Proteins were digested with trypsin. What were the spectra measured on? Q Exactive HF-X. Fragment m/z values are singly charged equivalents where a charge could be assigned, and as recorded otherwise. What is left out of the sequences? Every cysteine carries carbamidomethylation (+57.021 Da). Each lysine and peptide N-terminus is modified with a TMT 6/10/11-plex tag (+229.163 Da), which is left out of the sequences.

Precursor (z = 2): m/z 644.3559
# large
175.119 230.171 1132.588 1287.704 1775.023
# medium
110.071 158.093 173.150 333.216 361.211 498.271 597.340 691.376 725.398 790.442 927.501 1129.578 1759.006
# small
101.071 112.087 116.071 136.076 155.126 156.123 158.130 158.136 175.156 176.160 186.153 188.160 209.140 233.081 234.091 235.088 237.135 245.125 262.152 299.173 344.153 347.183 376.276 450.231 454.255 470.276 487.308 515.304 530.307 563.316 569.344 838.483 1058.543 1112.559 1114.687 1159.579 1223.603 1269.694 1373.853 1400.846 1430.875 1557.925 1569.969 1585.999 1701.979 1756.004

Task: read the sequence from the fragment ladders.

Precursor neutral mass is 1286.697 Da (m/z 644.3559, charge state 2+).

y ions in order from the C-terminus, measured from water plus a proton (19.018):
y1 175.119: +156.101 = R
y2 262.152: +87.033 = S
y4 450.231: +188.079 = a gap that fits G + M, or S + T (order open)
y5 563.316: +113.085 = L/I
y6 691.376: +128.060 = Q
y7 790.442: +99.066 = V
y8 927.501: +137.059 = H
The last y ion falls 360.20 short of MH+, which corresponds to M with the terminal +229.16

b series, reading in from the N-terminus, initial value a proton (1.007):
b1 361.211: +360.204 = M with the terminal +229.16
b2 498.271: +137.060 = H
b3 597.340: +99.069 = V
b4 725.398: +128.058 = Q
b5 838.483: +113.085 = L/I

So far the sequence reads MHVQL[gap 188.079]SR, with masses in place of the unread parts. I and L are not distinguished.

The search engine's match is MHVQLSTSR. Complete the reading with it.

The gap of 188.079 is ST, calculated 188.080.
Calculated mass 1286.697 Da; observed 1286.697 Da.

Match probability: 99%
Ions assigned:
175.119,y1 +R
262.152,y2 +S
450.231,y4 +ST
563.316,y5 +L
691.376,y6 +Q
790.442,y7 +V
927.501,y8 +H
361.211,b1 +M
498.271,b2 +H
597.340,b3 +V
725.398,b4 +Q
838.483,b5 +L
158.093,y1-NH3
245.125,y2-NH3
454.255,b6-H2O++
333.216,a1
470.276,a2
569.344,a3
1287.704,parent
101.071,immonium Q
110.071,immonium H
112.087,immonium R-NH3
230.171,cleaved tag